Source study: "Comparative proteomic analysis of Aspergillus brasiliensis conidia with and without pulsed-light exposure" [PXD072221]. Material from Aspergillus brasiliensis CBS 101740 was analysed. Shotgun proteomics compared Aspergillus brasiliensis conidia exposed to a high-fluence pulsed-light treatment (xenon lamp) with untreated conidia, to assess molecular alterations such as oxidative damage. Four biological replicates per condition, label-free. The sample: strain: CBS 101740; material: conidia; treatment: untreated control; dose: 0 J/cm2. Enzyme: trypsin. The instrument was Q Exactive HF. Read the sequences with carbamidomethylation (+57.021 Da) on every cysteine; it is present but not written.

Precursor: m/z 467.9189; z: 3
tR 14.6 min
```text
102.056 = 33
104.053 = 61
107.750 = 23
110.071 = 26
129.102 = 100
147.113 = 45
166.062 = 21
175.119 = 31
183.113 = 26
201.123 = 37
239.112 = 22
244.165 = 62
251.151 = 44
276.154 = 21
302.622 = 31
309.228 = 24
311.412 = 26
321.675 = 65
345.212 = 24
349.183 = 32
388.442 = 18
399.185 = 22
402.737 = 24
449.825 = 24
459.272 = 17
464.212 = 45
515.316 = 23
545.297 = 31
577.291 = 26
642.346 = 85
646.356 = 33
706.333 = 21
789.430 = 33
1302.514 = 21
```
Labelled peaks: 147.113 [y1 +K], 244.165 [y2 +P], 345.212 [y3 +T], 642.346 [y6 +PAE], 321.675 [y6^2], 515.316 [b5], 646.356 [b6 +M], 129.102 [y1-H2O], 309.228 [b3-H2O], 399.185 [PAET internal], 102.056 [Imm-E], 104.053 [Imm-M]
Rank 1: KVVSTMNPAETPK
Posterior probability: 99%
Modifications: none
Error: +1.1 ppm
Bond coverage: 6 of 12
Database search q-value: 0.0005
Measured neutral mass: 1400.735 Da